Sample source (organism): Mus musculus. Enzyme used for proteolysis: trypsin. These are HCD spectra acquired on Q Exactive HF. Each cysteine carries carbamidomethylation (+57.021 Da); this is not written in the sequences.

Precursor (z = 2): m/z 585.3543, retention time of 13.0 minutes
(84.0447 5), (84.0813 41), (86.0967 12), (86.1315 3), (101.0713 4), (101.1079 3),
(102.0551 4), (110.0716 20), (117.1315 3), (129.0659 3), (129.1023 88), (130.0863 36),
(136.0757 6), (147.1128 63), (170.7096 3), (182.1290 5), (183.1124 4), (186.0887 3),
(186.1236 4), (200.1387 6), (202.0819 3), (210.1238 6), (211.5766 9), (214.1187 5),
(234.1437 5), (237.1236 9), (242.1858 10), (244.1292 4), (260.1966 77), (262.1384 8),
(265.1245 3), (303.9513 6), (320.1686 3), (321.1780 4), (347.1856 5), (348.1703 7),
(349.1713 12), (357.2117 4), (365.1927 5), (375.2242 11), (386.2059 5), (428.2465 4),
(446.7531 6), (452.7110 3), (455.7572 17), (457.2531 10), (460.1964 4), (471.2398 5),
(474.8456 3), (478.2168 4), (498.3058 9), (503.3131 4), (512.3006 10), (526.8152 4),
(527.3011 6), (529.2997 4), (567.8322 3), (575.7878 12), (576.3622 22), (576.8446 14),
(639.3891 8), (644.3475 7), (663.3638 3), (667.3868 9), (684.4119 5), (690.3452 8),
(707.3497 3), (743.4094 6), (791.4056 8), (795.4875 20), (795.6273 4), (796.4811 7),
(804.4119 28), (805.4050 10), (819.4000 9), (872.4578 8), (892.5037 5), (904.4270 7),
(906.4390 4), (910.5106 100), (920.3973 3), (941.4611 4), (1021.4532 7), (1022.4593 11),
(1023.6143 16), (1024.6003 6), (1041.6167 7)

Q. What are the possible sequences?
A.
1. VNSRPIKDLK	99%

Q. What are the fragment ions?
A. Imm-K-NH3 84.0813, Imm-L/I 86.0967, Imm-K 101.1079, y1-H2O+ 129.1023, y1-NH3+ 130.0863, y1+ 147.1128, a2+ 186.1236, internal-NS 202.0819, b2+ 214.1187, y2-H2O+ 242.1858, internal-KD 244.1292, y2+ 260.1966, y3-H2O+ 357.2117, y3+ 375.2242, b8-H2O++ 446.7531, b8++ 455.7572, b4+ 457.2531, y4+ 503.3131, b9++ 512.3006, y9-H2O++ 526.8152, y9-NH3++ 527.3011, parent-NH3++ 576.8446, a6+ 639.3891, b6+ 667.3868, b7+ 795.4875, b8-H2O+ 892.5037, b8+ 910.5106
Looks chimeric with: AGREIYESDK (2+, m/z 584.29): b2+ 129.0659, y2+ 262.1384, y3+ 349.1713, y4+ 478.2168, b7+ 819.4000, b9+ 1021.4532